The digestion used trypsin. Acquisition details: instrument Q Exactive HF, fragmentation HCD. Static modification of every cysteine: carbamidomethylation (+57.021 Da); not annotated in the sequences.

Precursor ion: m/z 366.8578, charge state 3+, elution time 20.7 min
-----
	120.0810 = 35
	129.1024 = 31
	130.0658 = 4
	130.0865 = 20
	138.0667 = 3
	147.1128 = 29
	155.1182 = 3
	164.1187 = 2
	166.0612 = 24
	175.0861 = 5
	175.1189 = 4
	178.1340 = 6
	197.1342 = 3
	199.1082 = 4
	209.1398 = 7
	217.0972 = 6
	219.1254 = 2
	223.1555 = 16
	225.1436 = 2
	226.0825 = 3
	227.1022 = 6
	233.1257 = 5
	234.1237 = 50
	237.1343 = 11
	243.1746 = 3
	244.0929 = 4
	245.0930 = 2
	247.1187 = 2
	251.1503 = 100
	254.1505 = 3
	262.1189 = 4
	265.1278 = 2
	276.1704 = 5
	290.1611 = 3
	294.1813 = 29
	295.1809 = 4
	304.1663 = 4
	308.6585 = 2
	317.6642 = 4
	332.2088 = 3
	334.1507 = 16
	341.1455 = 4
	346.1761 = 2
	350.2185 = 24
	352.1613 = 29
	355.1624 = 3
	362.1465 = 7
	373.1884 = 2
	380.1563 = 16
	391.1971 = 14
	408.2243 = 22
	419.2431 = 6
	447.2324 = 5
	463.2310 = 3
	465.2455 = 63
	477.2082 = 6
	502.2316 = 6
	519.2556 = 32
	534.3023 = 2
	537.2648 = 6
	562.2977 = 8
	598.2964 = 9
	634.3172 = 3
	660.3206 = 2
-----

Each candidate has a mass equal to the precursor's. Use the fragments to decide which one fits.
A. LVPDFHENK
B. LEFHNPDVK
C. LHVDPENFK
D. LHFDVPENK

The peptide is LHVDPENFK (C).

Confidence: confident, 99%
Peaks accounted for:
120.08 → immonium F
129.10 → y(1)-H2O
130.09 → y(1)-NH3
147.11 → y(1)
199.11 → int PE-CO
209.14 → int HV-CO
223.16 → a(2)
226.08 → int EN-H2O
227.10 → int PE
233.13 → b(4)++
234.12 → int NF-CO
237.13 → int HV
244.09 → int EN
251.15 → b(2)
262.12 → int NF
276.17 → y(2)-H2O
294.18 → y(2)
308.66 → y(5)-H2O++
317.66 → y(5)++
332.21 → b(3)-H2O
341.15 → int PEN
346.18 → b(6)++
350.22 → b(3)
352.16 → int HVD
391.20 → y(3)-NH3
408.22 → y(3)
447.23 → b(4)-H2O
465.25 → b(4)
519.26 → y(4)-H2O
534.30 → a(5)
537.26 → y(4)
562.30 → b(5)
634.32 → y(5)